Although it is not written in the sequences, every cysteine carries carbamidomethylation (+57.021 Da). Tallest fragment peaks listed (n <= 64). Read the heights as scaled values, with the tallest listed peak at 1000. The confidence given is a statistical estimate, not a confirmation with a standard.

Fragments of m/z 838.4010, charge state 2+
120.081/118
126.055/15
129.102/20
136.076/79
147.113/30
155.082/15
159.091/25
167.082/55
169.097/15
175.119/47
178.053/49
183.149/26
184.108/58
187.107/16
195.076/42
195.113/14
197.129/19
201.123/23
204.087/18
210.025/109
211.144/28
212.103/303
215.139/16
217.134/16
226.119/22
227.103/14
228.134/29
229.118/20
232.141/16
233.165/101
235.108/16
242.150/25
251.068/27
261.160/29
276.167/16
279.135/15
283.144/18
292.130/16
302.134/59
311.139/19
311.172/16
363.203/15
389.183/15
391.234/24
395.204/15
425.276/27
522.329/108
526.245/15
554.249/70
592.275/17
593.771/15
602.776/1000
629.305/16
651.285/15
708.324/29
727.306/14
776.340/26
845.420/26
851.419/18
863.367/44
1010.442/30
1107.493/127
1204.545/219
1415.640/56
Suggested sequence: FIPNPPFSSYMYGR, probability 0.99
Mods: none
Explained intensity: 70%
Bond coverage: 10 of 13
Protein: dihydropyrimidinase (PLOB_00011755, A0ABN8QWR3)
Position in protein: 439-452
Observed mass: 1674.787 Da
Peak assignments: 175.12 is y1+, 232.14 is y2+, 395.20 is y3+, 526.25 is y4+, 776.34 is y6+, 863.37 is y7+, 1010.44 is y8+, 1107.49 is y9+, 554.25 is y9++, 1204.55 is y10+, 602.78 is y10++, 1415.64 is y12+, 708.32 is y12++, 261.16 is b2+, 593.77 is y10-H2O++, 651.29 is y11-NH3++, 233.17 is a2+, 183.15 is internal IP-CO, 184.11 is internal PN-CO, 195.11 is internal PP, 211.14 is internal IP, 212.10 is internal PN, 235.11 is internal FS, 120.08 is F immonium, 136.08 is Y immonium

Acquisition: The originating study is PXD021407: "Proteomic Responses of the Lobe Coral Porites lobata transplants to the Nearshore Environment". The sample analysed here came from Porites lobata. Sample details: material: coral fragment; extract: host S9 post-mitochondrial protein fraction, tryptic digest. The digesting enzyme was trypsin. The mass spectrometer used was Q Exactive, with HCD as the fragmentation method.